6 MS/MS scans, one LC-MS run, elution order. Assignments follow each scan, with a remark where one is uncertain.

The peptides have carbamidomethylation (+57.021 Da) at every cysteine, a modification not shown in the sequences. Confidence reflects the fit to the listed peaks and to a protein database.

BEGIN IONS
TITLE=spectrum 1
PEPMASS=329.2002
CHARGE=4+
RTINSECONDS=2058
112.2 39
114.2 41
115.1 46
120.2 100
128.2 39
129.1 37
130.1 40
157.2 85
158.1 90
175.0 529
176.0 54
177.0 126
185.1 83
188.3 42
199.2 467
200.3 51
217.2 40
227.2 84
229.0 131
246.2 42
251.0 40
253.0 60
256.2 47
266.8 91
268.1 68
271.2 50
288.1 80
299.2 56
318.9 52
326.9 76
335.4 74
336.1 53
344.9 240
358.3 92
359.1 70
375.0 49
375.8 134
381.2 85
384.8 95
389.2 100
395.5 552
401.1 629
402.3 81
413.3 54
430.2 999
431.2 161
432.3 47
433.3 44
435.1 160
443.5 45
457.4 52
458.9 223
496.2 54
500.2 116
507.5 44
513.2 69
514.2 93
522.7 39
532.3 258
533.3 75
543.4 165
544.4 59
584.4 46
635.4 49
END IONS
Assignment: LQRLDRPFLR (confidence 98%)
Monoisotopic mass: 1312.7728 Da; Mass error: -0.8 ppm; Bond coverage: 8 of 9; Observed mass: 1312.772 Da
Assignments: {"F immonium": 120.2, "y1-NH3": 158.1, "y1": 175.0, "y4^2+": 266.8, "y2": 288.1, "y5^2+": 344.9, "y8^3+": 358.3, "b3-NH3": 381.2, "y9^3+": 401.1, "y3": 435.1, "y7^2+": 458.9, "y4-H2O or b8^2+": 514.2, "y4": 532.3, "y4 13C": 533.3}

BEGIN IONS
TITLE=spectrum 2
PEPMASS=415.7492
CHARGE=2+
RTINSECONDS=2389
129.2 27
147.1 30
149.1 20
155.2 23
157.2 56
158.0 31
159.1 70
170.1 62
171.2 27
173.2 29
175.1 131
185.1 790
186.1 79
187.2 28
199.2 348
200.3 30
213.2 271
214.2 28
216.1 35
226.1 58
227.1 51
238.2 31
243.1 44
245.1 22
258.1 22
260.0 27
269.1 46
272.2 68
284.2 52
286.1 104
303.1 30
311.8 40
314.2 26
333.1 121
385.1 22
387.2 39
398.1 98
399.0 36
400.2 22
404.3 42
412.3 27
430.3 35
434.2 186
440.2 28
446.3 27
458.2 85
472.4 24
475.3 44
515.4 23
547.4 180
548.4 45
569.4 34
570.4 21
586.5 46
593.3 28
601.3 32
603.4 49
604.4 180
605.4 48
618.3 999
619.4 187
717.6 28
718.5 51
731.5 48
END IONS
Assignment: VIALMQR (confidence 98%)
Monoisotopic mass: 829.4844 Da; Mass error: -0.7 ppm; Bond coverage: 5 of 6; Observed mass: 829.484 Da
Assignments: {"y1": 175.1, "a2": 185.1, "b2": 213.2, "b3": 284.2, "y2-NH3": 286.1, "y2": 303.1, "y3": 434.2, "y4": 547.4, "y4 13C": 548.4, "y5-NH3": 601.3, "y5": 618.3, "y5 13C": 619.4}

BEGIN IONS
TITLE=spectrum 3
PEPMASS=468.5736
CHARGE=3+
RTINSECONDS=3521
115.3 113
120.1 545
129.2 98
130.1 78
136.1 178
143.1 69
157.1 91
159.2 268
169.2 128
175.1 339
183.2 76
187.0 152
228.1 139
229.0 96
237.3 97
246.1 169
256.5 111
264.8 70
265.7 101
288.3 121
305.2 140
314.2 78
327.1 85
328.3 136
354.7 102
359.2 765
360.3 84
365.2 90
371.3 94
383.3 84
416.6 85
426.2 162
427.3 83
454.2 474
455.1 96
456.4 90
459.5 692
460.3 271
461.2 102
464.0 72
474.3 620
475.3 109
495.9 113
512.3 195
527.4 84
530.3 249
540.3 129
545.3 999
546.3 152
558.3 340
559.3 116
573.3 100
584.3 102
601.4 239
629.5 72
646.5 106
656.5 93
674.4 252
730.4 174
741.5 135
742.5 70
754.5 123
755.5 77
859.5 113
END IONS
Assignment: RAPEFEEWLAR (confidence 99%)
Monoisotopic mass: 1402.6993 Da; Mass error: -0.3 ppm; Bond coverage: 8 of 10; Observed mass: 1402.699 Da
Assignments: {"F immonium": 120.1, "a1": 129.2, "y1-H2O": 157.1, "W immonium": 159.2, "y1": 175.1, "y2": 246.1, "y3": 359.2, "y3 13C": 360.3, "a4": 426.2, "b4": 454.2, "b4 13C": 455.1, "y8^2+": 540.3, "y4": 545.3, "y4 13C": 546.3, "b5": 601.4, "y5": 674.4, "b6": 730.4, "b7": 859.5}

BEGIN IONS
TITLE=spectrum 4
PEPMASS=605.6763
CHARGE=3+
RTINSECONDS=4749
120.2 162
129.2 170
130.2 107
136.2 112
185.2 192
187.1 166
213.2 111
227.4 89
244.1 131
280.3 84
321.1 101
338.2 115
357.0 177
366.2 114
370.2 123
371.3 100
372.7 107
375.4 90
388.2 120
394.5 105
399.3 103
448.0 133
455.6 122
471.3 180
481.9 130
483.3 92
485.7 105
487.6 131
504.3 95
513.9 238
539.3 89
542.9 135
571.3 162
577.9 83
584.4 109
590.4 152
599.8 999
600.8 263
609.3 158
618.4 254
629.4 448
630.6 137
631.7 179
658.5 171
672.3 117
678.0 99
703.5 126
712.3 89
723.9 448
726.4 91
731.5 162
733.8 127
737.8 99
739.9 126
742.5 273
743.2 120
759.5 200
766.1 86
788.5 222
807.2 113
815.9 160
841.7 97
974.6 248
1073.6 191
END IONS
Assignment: unassigned
Observed mass: 1814.007 Da

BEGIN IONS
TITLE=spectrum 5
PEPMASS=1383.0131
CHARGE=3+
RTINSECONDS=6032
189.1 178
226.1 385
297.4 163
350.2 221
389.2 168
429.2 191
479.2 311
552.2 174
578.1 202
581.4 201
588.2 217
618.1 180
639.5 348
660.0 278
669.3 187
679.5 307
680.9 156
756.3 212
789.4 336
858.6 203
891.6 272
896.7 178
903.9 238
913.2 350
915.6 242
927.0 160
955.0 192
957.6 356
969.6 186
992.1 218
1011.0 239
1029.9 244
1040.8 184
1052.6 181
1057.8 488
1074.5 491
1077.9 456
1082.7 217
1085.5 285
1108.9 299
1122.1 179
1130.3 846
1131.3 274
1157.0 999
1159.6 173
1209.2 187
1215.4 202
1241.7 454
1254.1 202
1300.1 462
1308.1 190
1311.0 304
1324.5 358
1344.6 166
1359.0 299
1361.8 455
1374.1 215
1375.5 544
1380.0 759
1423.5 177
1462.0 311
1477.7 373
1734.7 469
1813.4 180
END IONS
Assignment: no confident match
Observed mass: 4146.017 Da

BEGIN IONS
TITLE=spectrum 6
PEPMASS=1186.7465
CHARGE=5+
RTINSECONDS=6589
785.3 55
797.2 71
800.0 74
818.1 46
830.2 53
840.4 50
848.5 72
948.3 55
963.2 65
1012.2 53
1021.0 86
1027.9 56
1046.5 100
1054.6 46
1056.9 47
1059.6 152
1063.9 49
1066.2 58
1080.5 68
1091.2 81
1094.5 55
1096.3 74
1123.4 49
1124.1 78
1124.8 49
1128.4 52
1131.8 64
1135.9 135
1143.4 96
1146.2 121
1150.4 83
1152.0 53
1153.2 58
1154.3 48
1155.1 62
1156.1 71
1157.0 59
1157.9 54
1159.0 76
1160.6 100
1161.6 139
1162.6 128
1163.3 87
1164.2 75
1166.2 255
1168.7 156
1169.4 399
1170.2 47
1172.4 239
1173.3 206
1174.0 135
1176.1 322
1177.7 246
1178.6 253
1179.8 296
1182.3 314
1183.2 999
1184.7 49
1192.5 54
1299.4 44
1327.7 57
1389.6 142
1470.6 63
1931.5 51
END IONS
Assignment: no peptide assigned
Observed mass: 5928.696 Da

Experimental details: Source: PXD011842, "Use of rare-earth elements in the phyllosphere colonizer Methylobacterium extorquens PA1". The sample under study is from Methylorubrum extorquens PA1. Recorded for this sample: strain: PA1; material: bacterial cells; setting: in planta (Arabidopsis thaliana phyllosphere). enzyme=trypsin. The instrument in this experiment was Orbitrap Fusion; ions were fragmented by HCD. The fragment scans are low resolution (about ±0.5 m/z).